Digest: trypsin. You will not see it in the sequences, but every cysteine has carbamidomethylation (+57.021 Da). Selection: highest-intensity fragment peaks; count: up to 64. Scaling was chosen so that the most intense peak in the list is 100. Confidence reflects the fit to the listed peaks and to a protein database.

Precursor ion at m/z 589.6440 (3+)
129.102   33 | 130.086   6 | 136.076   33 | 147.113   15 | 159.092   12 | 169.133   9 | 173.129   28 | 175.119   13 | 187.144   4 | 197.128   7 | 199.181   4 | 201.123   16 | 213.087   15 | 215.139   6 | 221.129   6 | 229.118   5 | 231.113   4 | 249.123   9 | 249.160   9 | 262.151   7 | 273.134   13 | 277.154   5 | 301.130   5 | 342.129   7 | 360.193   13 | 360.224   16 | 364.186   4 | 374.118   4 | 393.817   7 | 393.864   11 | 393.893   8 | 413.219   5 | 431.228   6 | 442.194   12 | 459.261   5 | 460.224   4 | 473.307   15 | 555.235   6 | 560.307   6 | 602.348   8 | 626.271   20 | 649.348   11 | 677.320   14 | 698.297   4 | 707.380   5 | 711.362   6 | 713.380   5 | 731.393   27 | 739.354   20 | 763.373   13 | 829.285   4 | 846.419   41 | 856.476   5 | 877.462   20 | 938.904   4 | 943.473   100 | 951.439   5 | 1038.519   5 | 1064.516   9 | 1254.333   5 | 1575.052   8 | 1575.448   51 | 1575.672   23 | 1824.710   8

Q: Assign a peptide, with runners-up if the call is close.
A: TVYLTFVPDEELGGVK
Estimated confidence: 0.99

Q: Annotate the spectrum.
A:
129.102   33 [y1-H2O+] | 130.086   6 [y1-NH3+] | 136.076   33 [immonium Y] | 147.113   15 [y1+] | 159.092   12 [unassigned] | 169.133   9 [internal VP-CO] | 173.129   28 [a2+] | 175.119   13 [unassigned] | 187.144   4 [internal LT-CO] | 197.128   7 [internal VP] | 199.181   4 [unassigned] | 201.123   16 [b2+] | 213.087   15 [internal PD] | 215.139   6 [internal LT] | 221.129   6 [internal TF-CO] | 229.118   5 [unassigned] | 231.113   4 [internal TF-H2O] | 249.123   9 [internal TF] | 249.160   9 [internal YL-CO] | 262.151   7 [unassigned] | 273.134   13 [unassigned] | 277.154   5 [internal YL] | 301.130   5 [unassigned] | 342.129   7 [internal PDE] | 360.193   13 [unassigned] | 360.224   16 [y4+] | 364.186   4 [b3+] | 374.118   4 [internal DEE] | 393.817   7 [unassigned] | 393.864   11 [unassigned] | 393.893   8 [unassigned] | 413.219   5 [unassigned] | 431.228   6 [unassigned] | 442.194   12 [unassigned] | 459.261   5 [b4-H2O+] | 460.224   4 [unassigned] | 473.307   15 [y5+] | 555.235   6 [unassigned] | 560.307   6 [b5-H2O+] | 602.348   8 [y6+] | 626.271   20 [unassigned] | 649.348   11 [unassigned] | 677.320   14 [unassigned] | 698.297   4 [unassigned] | 707.380   5 [b6-H2O+] | 711.362   6 [unassigned] | 713.380   5 [y7-H2O+] | 731.393   27 [y7+] | 739.354   20 [unassigned] | 763.373   13 [unassigned] | 829.285   4 [unassigned] | 846.419   41 [y8+] | 856.476   5 [unassigned] | 877.462   20 [unassigned] | 938.904   4 [unassigned] | 943.473   100 [y9+] | 951.439   5 [unassigned] | 1038.519   5 [unassigned] | 1064.516   9 [unassigned] | 1254.333   5 [unassigned] | 1575.052   8 [unassigned] | 1575.448   51 [unassigned] | 1575.672   23 [unassigned] | 1824.710   8 [unassigned]

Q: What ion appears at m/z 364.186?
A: m/z 364.186, ion b3+, the first 3 residues (TVY), charge 1+.

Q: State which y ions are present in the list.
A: y1, y4, y5, y6, y7, y8 and y9.

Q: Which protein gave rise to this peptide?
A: N-acyl-aliphatic-L-amino acid amidohydrolase (C4Q2I8), residues 140 to 155 (shared; other genes: 1).

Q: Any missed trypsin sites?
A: No.